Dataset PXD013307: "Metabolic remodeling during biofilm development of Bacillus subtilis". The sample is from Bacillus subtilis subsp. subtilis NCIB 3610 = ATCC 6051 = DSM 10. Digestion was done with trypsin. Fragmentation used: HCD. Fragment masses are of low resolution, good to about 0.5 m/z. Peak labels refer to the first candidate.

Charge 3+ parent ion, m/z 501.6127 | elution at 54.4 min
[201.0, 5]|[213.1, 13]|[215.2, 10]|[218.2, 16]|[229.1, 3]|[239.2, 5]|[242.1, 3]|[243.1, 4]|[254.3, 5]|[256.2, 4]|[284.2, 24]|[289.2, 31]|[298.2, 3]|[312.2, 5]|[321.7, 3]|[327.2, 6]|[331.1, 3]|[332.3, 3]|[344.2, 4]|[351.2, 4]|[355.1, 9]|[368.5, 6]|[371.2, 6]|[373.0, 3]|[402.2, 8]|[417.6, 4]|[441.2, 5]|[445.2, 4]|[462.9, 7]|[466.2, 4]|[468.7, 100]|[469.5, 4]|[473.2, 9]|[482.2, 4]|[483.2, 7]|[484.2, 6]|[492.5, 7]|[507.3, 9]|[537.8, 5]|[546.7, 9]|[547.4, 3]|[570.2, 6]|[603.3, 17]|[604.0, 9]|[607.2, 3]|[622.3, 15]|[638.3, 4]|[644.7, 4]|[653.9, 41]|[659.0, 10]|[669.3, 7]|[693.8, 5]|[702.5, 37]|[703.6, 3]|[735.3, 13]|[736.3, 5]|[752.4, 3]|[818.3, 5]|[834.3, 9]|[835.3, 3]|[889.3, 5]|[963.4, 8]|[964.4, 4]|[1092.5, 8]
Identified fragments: 351.2 y3 +FGK, 507.3 y4 +R, 622.3 y5 +D, 735.3 y6 +L, 834.3 y7 +V, 417.6 y7^2, 482.2 y8^2 +E, 1092.5 y9 +E, 546.7 y9^2, 603.3 y10^2 +L, 653.9 y11^2 +T, 702.5 y12^2 +P, 468.7 y12^3, 298.2 b3 +VPT, 669.3 b6 +LEE, 441.2 b8^2 +VL, 473.2 y8-H2O^2, 736.3 y6+i, 835.3 y7+i
Suggested sequence: VPTLEEVLDRFGK
Assignment confidence: confident
Error: +1.5 ppm | Bond coverage: 10 of 12 | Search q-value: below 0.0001 | Protein match: Glycerophosphodiester phosphodiesterase (glpQ, P37965) | Species: Bacillus subtilis | Precursor neutral mass: 1501.816 Da | Stretches of unproven order: F11-K13